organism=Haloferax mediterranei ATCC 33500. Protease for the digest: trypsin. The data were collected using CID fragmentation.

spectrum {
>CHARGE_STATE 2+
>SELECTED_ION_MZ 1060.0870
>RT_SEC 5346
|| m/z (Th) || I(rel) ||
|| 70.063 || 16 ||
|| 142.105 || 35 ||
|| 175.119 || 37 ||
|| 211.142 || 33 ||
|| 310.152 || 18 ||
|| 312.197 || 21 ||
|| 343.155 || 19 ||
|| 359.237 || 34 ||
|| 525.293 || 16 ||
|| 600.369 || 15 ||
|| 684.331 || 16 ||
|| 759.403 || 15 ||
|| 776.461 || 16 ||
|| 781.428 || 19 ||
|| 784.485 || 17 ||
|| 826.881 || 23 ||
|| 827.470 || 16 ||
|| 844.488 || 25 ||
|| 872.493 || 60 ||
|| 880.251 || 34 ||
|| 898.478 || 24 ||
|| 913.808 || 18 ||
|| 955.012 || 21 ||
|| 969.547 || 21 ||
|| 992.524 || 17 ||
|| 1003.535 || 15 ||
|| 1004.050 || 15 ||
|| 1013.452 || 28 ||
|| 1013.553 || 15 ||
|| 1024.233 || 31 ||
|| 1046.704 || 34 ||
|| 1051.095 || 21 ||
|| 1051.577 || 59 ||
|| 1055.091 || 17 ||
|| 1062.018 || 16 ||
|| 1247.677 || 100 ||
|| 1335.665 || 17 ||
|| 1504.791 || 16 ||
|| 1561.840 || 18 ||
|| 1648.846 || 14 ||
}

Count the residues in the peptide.
20 residues.

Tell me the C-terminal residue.
R, arginine.

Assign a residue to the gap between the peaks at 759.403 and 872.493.
A difference of 113.090 is observed; it matches leucine or isoleucine (L/I), residue mass 113.084.

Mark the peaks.
y(1) = 175.119; y(3) = 359.237; y(11) = 1247.677; y(15) = 1561.840; y(15)^2+ = 781.428; y(16) = 1648.846; y(17)^2+ = 898.478; y(18)^2+ = 955.012; y(19)^2+ = 1003.535; b(2) = 211.142; b(8) = 759.403; b(9) = 872.493; b(10) = 969.547; b(13) = 1335.665; a(9) = 844.488; precursor-H2O^2+ = 1051.095; precursor-NH3^2+ = 1051.577; imm. P = 70.063

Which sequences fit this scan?
LPIFSGSGLPHNDLALQIAR - almost certain, 99%

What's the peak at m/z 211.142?
m/z 211.142 is due to b(2), that is, the first 2 residues (LP), charge 1+.